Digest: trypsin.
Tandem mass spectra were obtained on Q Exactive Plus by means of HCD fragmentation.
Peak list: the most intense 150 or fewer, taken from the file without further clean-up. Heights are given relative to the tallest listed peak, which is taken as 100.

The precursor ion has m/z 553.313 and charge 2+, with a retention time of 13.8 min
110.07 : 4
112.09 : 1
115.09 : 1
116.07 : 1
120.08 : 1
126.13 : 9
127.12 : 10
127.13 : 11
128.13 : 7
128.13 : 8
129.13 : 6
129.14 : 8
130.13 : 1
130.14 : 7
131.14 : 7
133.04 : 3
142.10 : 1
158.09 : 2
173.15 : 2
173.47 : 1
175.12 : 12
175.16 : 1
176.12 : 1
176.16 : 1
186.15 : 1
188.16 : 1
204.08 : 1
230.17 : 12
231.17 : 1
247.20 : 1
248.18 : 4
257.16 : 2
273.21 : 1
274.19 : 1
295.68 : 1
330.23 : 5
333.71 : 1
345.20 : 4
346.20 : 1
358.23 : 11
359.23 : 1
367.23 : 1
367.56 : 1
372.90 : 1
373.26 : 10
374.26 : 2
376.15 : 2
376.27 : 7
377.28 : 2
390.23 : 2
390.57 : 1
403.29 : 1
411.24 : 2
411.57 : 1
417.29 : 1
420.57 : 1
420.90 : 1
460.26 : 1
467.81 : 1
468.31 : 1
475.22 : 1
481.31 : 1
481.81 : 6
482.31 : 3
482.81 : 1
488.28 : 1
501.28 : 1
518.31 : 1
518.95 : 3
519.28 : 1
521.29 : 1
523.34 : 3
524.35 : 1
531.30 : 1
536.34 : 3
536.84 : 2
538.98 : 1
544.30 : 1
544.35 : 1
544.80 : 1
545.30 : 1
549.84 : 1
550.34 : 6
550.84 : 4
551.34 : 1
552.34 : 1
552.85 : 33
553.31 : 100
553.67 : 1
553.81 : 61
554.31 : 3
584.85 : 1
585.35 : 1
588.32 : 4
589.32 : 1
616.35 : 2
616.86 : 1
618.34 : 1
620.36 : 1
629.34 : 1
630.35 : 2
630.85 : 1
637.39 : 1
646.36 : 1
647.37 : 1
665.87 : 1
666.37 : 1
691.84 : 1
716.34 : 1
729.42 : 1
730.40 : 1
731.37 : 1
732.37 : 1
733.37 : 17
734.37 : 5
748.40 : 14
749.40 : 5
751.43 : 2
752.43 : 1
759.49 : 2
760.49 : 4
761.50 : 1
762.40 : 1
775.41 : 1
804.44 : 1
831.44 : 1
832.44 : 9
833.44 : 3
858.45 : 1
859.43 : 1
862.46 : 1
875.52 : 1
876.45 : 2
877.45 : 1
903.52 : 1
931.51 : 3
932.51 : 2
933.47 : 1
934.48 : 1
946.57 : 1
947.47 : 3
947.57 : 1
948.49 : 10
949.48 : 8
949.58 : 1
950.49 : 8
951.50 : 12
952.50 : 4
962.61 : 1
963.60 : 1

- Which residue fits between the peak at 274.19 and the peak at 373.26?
  The spacing comes out at 99.07. That corresponds to valine (V), residue mass 99.07.

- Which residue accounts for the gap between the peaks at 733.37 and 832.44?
  gap=99.07; residue=valine (V); residue mass=99.07

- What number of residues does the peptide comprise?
  The peptide is 7 residues long.

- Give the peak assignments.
  175.12 (y1 +R) | 274.19 (y2 +V) | 373.26 (y3 +V) | 488.28 (y4 +D) | 748.40 (y6 +PY) | 358.23 (b1 +[TMT6plex]-Q) | 618.34 (b3 +PY) | 733.37 (b4 +D) | 832.44 (b5 +V) | 931.51 (b6 +V) | 158.09 (y1-NH3) | 257.16 (y2-NH3) | 731.37 (y6-NH3) | 716.34 (b4-NH3) | 330.23 (a1) | 804.44 (a5) | 903.52 (a6) | 544.30 (parent-H2O++) | 544.80 (parent-NH3++) | 553.31 (parent++) | 376.15 (internal PYD) | 475.22 (internal PYDV) | 112.09 (immonium R-NH3) | 230.17 (cleaved tag) | 126.13 (reporter ion) | 127.12 (reporter ion) | 127.13 (reporter ion) | 128.13 (reporter ion) | 128.13 (reporter ion) | 129.13 (reporter ion) | 129.14 (reporter ion) | 130.13 (reporter ion) | 130.14 (reporter ion) | 131.14 (reporter ion) | 176.12 (y1 M+1) | 231.17 (cleaved tag M+1) | 359.23 (b1 M+1) | 374.26 (y3 M+1) | 545.30 (parent-NH3++ M+1) | 553.81 (parent++ M+1) | 554.31 (parent++ M+2) | 732.37 (y6-NH3 M+1) | 734.37 (b4 M+1) | 749.40 (y6 M+1) | 833.44 (b5 M+1) | 932.51 (b6 M+1)

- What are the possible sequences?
  [TMT6plex]-QPYDVVR (prob. 0.90)

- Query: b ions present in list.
  b1, b3, b4, b5 and b6.

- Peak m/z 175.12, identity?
  Assignment for m/z 175.12: y1, i.e. the last residue (R), charge 1+.

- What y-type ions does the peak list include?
  y1, y2, y3, y4 and y6.

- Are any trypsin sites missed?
  None.